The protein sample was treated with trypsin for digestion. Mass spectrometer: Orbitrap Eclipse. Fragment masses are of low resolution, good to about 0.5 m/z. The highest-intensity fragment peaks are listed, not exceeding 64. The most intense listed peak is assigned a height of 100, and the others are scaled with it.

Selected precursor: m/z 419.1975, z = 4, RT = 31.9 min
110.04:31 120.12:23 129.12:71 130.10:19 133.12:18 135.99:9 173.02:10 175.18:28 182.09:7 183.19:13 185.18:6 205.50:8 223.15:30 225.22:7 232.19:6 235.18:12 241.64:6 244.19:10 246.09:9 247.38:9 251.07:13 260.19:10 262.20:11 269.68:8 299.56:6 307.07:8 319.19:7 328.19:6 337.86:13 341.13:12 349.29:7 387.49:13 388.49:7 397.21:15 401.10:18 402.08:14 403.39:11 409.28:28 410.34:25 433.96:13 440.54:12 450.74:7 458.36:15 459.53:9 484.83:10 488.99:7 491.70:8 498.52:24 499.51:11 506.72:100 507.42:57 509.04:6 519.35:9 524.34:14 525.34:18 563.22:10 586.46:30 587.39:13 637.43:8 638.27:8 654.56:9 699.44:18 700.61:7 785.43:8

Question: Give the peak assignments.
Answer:
| m/z | ion |
|---|---|
| 175.18 | y1 |
| 262.20 | y2 |
| 409.28 | y3 |
| 524.34 | y4 |
| 637.43 | y5 |
| 319.19 | y5++ |
| 488.99 | y8++ |
| 519.35 | b9++ |
| 244.19 | b2 or y2-H2O |
| 110.04 | imm(H) |
| 120.12 | imm(F) |
| 135.99 | imm(Y) |

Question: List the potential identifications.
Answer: DQYGHPHTTLDFSR, almost certain

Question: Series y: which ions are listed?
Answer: y1, y2, y3, y4, y5 and y8.

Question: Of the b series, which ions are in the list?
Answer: b9.